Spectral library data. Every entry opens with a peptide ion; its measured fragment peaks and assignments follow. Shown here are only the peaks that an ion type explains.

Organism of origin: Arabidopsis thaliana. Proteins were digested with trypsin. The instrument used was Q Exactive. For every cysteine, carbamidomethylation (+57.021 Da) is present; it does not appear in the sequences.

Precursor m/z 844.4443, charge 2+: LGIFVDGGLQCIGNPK
120.0812 = 999 immonium F | 129.1025 = 570 y1-18 | 130.0866 = 175 y1-17 | 143.1183 = 69 a2 | 147.1132 = 283 y1
171.1124 = 270 b2 | 219.1488 = 287 internal-FV-28 | 226.1553 = 118 y2-18 | 228.1350 = 22 internal-GGL | 233.1645 = 141 internal-IF-28
242.1488 = 20 internal-LQ | 244.1658 = 448 y2 | 247.1439 = 70 internal-FV | 261.1595 = 66 internal-IF | 284.1968 = 530 b3
318.1812 = 272 internal-GIF | 341.1814 = 22 y3-17 | 343.1626 = 103 internal-DGGL | 358.2077 = 40 y3 | 398.2041 = 42 y4-17
415.2298 = 469 y4 | 417.2477 = 41 internal-GIFV | 528.3157 = 169 y5 | 688.3442 = 280 y6 | 816.4067 = 108 y7
986.5117 = 95 y9 | 1043.5361 = 445 y10 | 1158.5618 = 508 y11 | 1257.6119 = 271 y12
Assignment confidence: 99%

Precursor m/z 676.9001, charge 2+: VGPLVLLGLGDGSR
129.1020 = 660 a2 | 158.0930 = 82 y1-17 | 175.1189 = 703 y1 | 254.1506 = 258 b3 | 268.1653 = 275 internal-GPL
310.2117 = 247 internal-PLV | 319.1718 = 712 y3 | 339.2394 = 419 a4 | 367.2322 = 238 b4 | 491.2211 = 75 y5
604.3063 = 128 y6 | 661.3271 = 911 y7 | 774.4085 = 769 y8 | 887.4938 = 999 y9 | 986.5641 = 342 y10
Assignment confidence: 99%

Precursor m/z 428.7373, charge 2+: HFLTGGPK
70.0660 = 333 immonium P | 84.0814 = 129 immonium K-17 | 86.0970 = 84 immonium L/I | 110.0717 = 999 immonium H | 120.0811 = 61 immonium F
129.1023 = 93 y1-18 | 130.0861 = 12 y1-17 | 147.1130 = 52 y1 | 155.0814 = 14 internal-GP | 226.1554 = 53 y2-18
244.1656 = 154 y2 | 257.1399 = 182 a2 | 285.1345 = 152 b2 | 301.1875 = 69 y3 | 358.2078 = 86 y4
380.2084 = 41 b3-18 | 459.2570 = 116 y5 | 572.3401 = 111 y6 | 613.3077 = 34 b6 | 719.4085 = 123 y7
Assignment confidence: 99%